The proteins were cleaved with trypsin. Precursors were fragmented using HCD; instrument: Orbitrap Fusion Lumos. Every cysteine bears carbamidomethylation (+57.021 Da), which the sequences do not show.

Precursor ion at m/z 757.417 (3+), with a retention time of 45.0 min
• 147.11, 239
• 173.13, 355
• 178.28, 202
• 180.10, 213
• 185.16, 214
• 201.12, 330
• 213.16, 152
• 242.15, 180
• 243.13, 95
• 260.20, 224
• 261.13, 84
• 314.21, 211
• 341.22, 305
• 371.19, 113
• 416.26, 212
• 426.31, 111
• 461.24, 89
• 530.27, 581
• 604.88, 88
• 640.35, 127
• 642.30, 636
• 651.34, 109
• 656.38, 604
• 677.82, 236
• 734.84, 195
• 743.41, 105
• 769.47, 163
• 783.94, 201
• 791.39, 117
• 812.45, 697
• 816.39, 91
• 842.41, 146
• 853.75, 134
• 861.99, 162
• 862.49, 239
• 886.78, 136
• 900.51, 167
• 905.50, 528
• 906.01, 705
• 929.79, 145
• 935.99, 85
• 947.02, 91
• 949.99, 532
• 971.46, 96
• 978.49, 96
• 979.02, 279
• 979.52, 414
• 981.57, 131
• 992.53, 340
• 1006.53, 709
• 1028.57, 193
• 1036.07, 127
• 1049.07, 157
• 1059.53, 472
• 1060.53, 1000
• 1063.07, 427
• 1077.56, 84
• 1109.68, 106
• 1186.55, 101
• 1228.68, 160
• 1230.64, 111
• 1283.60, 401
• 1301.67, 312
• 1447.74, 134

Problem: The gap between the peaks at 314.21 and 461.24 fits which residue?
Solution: Gap: 147.03 | Match: methionine (M) with oxidation | Residue mass: 147.04

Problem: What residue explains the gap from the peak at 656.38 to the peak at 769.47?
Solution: Between the peaks lies a gap of 113.09, matching leucine or isoleucine (L/I), for which the residue mass is 113.08.

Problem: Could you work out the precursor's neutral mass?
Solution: The expression (m/z − 1.00728) × 3 evaluates to 2269.229 Da.

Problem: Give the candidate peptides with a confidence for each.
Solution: SLLM[Oxidation]SVGPIQSLQMLPQQRK - 99%

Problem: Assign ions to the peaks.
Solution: 906.01 -> y16++ iso1 | 812.45 -> y14++ | 656.38 -> y5 | 530.27 -> b5-H2O | 905.50 -> y16++ | 979.52 -> y17++ iso1 | 173.13 -> a2 | 201.12 -> b2 | 979.02 -> y17++ | 147.11 -> y1 | 862.49 -> y15++ iso1 | 314.21 -> b3 | 783.94 -> y13++ | 1028.57 -> y8 | 900.51 -> y7 | 769.47 -> y6 | 861.99 -> y15++ | 1228.68 -> y10 | 947.02 -> y17-CH4SO++ | 461.24 -> b4

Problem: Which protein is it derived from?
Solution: RNA-binding protein 33 (RBM33, Q96EV2, Homo sapiens), residues 1116 to 1135; it is shared, with other genes numbering 1.

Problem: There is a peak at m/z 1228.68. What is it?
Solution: m/z 1228.68 represents y10, namely the last 10 residues (SLQMLPQQRK), charge 1+.

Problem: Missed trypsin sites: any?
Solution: Missed sites: 1, after R19.

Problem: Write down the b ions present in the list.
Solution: b2, b3 and b4.